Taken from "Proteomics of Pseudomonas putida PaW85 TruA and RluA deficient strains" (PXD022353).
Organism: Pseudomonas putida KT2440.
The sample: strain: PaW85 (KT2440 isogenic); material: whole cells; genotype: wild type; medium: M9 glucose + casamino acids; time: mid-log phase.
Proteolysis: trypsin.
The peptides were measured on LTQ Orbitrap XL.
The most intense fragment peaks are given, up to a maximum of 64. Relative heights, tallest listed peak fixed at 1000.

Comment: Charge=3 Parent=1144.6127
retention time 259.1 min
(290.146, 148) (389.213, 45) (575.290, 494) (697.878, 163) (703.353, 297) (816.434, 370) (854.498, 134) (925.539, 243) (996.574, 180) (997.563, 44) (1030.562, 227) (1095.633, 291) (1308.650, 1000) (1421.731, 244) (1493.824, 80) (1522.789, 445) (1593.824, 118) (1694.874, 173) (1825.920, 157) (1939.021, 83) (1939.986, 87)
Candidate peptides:
1) VALKEAELAAVNQGVIMTATLYDTLLQWVDR, probability 99%
Mods: none
Theoretical neutral mass: 3430.8170 Da
Precursor error: -0.2 ppm
Bond coverage: 18 of 30
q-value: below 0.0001
Protein match: N-succinylarginine dihydrolase (astB, Q88EI5)
Location: 376-406
Observed mass: 3430.816 Da
Assignments: {"y2": 290.146, "y3": 389.213, "y4": 575.290, "b14 2+": 697.878, "y5": 703.353, "y6": 816.434, "b8": 854.498, "b9": 925.539, "b10": 996.574, "y8": 1030.562, "b11": 1095.633, "y10": 1308.650, "y11": 1421.731, "b15": 1493.824, "y12": 1522.789, "y13": 1593.824, "y14": 1694.874, "y15": 1825.920, "y16": 1939.021}